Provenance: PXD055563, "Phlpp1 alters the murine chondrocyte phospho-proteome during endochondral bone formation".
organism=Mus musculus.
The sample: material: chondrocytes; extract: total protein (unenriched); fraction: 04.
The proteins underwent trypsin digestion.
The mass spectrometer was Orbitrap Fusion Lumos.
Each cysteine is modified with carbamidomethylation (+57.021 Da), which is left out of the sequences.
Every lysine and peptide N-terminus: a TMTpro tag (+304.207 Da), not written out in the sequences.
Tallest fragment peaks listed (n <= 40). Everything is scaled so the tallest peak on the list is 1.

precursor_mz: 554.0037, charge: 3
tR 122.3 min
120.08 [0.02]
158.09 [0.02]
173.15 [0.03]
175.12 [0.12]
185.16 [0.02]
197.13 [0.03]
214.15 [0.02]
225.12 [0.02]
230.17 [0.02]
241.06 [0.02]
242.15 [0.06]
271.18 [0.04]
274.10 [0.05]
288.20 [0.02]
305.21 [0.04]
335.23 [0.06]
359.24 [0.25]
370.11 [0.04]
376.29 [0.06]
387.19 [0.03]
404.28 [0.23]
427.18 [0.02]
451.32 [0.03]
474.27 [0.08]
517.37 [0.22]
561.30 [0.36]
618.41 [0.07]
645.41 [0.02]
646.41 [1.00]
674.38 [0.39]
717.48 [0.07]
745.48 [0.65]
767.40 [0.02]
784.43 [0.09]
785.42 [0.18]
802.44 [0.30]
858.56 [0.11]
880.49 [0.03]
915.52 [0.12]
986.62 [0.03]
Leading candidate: VLEVLQLSDALR
Certainty: near certain, 99%
Bonds covered: 11 of 11; Measured neutral mass: 1658.989 Da; Stretches of unproven order: none
Peak identities: 158.09 (y1-NH3), 175.12 (y1), 214.15 (internal LQ-CO), 242.15 (internal LQ), 271.18 (y2-NH3), 274.10 (internal SDA), 288.20 (y2), 305.21 (cleaved tag), 359.24 (y3), 376.29 (a1), 387.19 (internal LSDA), 404.28 (b1), 474.27 (y4), 517.37 (b2), 561.30 (y5), 618.41 (a3), 646.41 (b3), 674.38 (y6), 717.48 (a4), 745.48 (b4), 784.43 (y7-H2O), 785.42 (y7-NH3), 802.44 (y7), 858.56 (b5), 915.52 (y8), 986.62 (b6)